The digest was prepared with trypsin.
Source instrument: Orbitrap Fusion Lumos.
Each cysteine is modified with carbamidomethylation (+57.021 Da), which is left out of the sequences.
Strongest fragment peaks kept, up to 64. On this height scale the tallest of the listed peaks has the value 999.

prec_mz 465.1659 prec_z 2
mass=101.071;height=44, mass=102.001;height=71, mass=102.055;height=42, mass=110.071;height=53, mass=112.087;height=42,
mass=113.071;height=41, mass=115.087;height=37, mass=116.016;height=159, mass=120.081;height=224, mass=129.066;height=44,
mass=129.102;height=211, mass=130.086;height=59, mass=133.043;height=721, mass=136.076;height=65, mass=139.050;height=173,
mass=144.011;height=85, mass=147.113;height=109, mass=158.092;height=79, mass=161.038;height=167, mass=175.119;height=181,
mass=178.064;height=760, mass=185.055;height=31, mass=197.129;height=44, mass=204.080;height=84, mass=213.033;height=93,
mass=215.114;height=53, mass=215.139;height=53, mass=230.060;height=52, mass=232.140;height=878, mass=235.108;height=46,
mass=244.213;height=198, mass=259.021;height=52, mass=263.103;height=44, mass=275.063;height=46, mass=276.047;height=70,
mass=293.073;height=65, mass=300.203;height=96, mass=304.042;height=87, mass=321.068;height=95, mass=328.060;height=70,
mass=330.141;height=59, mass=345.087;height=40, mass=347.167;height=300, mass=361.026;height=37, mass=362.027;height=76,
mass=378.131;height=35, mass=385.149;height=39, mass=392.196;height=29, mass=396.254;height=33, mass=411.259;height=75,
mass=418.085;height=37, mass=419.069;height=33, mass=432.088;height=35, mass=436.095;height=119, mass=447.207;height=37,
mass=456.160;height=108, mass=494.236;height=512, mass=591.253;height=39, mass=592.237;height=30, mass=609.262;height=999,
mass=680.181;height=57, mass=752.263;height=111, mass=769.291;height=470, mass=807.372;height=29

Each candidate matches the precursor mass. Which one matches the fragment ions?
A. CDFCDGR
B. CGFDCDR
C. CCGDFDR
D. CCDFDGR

Best fit: D
b and y ions matched in the spectrum: 5 for A, 3 for B, 5 for C and 9 for D.

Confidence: 0.99
Assignments: y5 at 609.262 | y2 at 232.140 | a1 at 133.043 | y4 at 494.236 | y6 at 769.291 | y3 at 347.167 | Imm-F at 120.081 | y1 at 175.119 | b3 at 436.095 | y6-NH3 at 752.263 | precursor-H2O²⁺ at 456.160 | b2 at 321.068 | y1-NH3 at 158.092 | a2 at 293.073 | y3-NH3 at 330.141 | b5-H2O at 680.181 | y2-NH3 at 215.114 | int. DF-CO at 235.108 | int. DF at 263.103 | Imm-R-NH3 at 112.087 | y5-H2O at 591.253 | y6²⁺ at 385.149 | b3-H2O at 418.085 | int. DFD at 378.131 | y5-NH3 at 592.237